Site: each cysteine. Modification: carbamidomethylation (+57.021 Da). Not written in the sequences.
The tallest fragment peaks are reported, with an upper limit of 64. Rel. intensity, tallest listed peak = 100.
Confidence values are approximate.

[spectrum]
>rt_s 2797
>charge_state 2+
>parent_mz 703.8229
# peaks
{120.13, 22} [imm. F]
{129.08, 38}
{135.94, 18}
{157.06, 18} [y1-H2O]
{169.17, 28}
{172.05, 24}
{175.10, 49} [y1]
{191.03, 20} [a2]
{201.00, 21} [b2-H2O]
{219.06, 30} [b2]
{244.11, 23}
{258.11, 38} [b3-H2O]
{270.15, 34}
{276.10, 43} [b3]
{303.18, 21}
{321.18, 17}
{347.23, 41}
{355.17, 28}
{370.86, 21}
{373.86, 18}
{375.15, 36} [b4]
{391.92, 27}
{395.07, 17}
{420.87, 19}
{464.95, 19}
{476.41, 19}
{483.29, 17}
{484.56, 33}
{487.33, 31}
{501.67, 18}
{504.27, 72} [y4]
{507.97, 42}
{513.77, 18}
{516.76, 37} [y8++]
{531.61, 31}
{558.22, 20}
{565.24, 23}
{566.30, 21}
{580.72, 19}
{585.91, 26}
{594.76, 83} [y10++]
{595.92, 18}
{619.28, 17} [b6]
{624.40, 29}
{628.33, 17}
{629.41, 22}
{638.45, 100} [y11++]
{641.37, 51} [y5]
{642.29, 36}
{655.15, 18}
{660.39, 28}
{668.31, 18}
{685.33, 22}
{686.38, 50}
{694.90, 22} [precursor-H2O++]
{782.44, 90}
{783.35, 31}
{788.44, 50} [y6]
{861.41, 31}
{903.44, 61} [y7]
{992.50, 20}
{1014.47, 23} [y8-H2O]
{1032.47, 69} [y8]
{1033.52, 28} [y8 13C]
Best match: MSGVEDFHSLER (prob. 99%)
Calculated mass: 1405.6296 Da
Share of listed intensity explained: 44%
Cleavages seen: 9 of 11
Measured neutral mass: 1405.631 Da
Order not shown by the fragments: S9-E11

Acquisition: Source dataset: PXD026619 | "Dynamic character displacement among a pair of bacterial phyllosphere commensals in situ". The study's record names Rhizobium sp. Leaf68 and Sphingomonas sp. Leaf257. Peptides were produced with trypsin as the protease. Mass spectrometer: Orbitrap Fusion. Fragmentation method: HCD. Expect fragment mass errors of up to 0.5 m/z.